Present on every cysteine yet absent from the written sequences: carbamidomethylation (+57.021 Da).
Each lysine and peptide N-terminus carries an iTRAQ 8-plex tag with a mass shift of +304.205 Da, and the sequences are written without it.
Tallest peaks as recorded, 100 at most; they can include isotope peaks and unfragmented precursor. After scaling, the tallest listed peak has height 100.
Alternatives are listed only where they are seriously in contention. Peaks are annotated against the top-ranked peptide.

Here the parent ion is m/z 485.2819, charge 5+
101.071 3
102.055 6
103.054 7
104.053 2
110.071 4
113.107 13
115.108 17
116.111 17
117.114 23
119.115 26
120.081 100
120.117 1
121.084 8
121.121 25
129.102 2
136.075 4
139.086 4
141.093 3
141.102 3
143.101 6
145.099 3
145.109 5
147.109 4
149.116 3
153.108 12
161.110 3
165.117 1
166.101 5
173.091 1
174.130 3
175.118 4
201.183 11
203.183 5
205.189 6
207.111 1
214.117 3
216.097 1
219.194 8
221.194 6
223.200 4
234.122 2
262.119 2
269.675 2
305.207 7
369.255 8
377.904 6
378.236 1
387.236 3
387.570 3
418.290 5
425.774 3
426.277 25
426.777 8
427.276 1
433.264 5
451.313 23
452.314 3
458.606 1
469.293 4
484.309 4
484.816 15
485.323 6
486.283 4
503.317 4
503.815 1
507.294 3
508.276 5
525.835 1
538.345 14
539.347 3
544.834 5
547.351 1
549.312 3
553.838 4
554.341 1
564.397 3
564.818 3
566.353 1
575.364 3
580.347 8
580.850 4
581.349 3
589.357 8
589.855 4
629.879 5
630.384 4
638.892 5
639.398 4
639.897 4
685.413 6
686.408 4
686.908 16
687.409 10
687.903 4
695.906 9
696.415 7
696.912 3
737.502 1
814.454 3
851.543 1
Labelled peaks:
y1 +K: 451.313
y2 +S: 538.345
y2^2: 269.675
y3 +F: 685.413
y4 +E: 814.454
b1 +K: 737.502
b1^2: 369.255
b2 +N: 851.543
b2^2: 426.277
b4^2 +PG: 503.317
b5^2 +T: 553.838
b6^2 +A: 589.357
b7^2 +V: 638.892
b8^2 +N: 695.906
y6-NH3^2: 508.276
b5-H2O^2: 544.834
b6-H2O^2: 580.347
b7-H2O^2: 629.879
b8-H2O^2: 686.908
int. TA: 173.091
int. VN: 214.117
Imm-E: 102.055
intact tag: 305.207
reporter ion: 113.107
reporter ion: 115.108
reporter ion: 116.111
reporter ion: 117.114
reporter ion: 119.115
reporter ion: 120.117
reporter ion: 121.121
b2^2 13C: 426.777
b2^2 13C2: 427.276
y1 13C: 452.314
b4^2 13C: 503.815
y2 13C: 539.347
b5^2 13C: 554.341
b6-H2O^2 13C: 580.850
b6-H2O^2 13C2: 581.349
b6^2 13C: 589.855
b7-H2O^2 13C: 630.384
b7^2 13C: 639.398
b7^2 13C2: 639.897
b8-H2O^2 13C: 687.409
Best hit: KNPGTAVNFAEFSK
Confidence in the match: 99%
Formula: C89[13C]21H176N27[15N]3O30; Mass error: -2.2 ppm; Explained intensity: 51%; From protein: High mobility group protein B2 (HMGB2a, X2BZR8); Residues: 29-42; Observed mass: 2421.373 Da; Residues whose order the peaks leave open: P3-G4, F9-A10

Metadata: Cleavage enzyme: trypsin. MS used: Q Exactive.